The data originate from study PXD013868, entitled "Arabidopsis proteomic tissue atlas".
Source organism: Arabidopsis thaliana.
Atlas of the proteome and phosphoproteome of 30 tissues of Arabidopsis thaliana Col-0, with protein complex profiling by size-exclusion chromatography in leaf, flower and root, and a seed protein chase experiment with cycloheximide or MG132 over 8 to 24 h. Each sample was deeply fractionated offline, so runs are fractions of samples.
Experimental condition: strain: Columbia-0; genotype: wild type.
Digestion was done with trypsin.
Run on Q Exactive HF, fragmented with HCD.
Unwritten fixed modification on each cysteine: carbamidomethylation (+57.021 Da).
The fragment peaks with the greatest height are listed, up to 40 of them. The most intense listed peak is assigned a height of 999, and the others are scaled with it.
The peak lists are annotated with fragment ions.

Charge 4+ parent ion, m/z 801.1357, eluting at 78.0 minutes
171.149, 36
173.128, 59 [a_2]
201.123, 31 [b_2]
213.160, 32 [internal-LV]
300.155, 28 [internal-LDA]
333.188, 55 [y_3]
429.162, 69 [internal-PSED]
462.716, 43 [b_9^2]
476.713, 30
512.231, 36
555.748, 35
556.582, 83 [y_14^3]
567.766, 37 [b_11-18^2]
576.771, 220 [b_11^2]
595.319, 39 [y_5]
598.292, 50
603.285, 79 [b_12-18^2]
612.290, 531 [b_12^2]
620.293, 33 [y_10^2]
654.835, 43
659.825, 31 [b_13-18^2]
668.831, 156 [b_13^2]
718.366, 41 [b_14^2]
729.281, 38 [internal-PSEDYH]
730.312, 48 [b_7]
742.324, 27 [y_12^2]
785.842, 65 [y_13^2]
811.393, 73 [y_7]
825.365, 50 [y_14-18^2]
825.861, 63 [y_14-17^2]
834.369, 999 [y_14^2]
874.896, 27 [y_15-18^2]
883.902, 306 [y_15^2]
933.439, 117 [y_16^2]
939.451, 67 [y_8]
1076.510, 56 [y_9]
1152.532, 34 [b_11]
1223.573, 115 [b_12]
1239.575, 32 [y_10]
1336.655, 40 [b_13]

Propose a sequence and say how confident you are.
SLM[Oxidation]ASHSPPLDALVVPSEDYHQSEYVSAR (almost certain)

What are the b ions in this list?
b2, b7, b9, b11, b12, b13 and b14.